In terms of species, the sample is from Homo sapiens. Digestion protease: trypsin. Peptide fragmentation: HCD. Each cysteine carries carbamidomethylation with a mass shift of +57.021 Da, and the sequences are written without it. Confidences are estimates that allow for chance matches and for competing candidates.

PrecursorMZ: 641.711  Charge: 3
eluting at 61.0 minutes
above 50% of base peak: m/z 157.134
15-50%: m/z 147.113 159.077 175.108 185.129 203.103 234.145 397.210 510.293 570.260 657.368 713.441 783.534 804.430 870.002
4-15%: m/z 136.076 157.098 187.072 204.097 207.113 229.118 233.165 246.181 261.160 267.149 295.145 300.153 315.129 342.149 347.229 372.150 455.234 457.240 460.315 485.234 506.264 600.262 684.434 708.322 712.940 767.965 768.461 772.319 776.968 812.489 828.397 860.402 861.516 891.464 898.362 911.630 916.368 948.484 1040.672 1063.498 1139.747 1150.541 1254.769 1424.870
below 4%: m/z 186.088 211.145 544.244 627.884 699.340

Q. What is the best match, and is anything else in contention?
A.
1. ALN[+0.9840]AQGLDVEKPLILTVK, 0.99

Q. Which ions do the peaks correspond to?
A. [(157.134, "a2"), (870.002, "y16 2+"), (185.129, "b2"), (783.534, "y7"), (147.113, "y1"), (159.077, "N[+0.9840]A-CO internal"), (713.441, "y13 2+ isotope"), (768.461, "y14-NH3 2+"), (712.940, "y13 2+"), (1254.769, "y11"), (776.968, "y14 2+"), (246.181, "y2"), (812.489, "y15 2+"), (347.229, "y3"), (1040.672, "y9"), (229.118, "LN[+0.9840] internal"), (187.072, "N[+0.9840]A internal"), (911.630, "y8"), (460.315, "y4"), (1139.747, "y10"), (1424.870, "y13"), (315.129, "N[+0.9840]AQ internal"), (767.965, "y14-H2O 2+"), (300.153, "b3"), (372.150, "N[+0.9840]AQG internal"), (684.434, "y12 2+"), (186.088, "QG internal"), (627.884, "y11 2+"), (211.145, "PL internal")]
Apparently also in the isolation window: TTPPM[+15.9949]LDSDGSFFLYSK (3+, m/z 641.30): b2 203.103, y2 234.145, b4 397.210, y4 510.293, b5 544.244, y6 804.430, y7 891.464, y8 948.484, y10 1150.541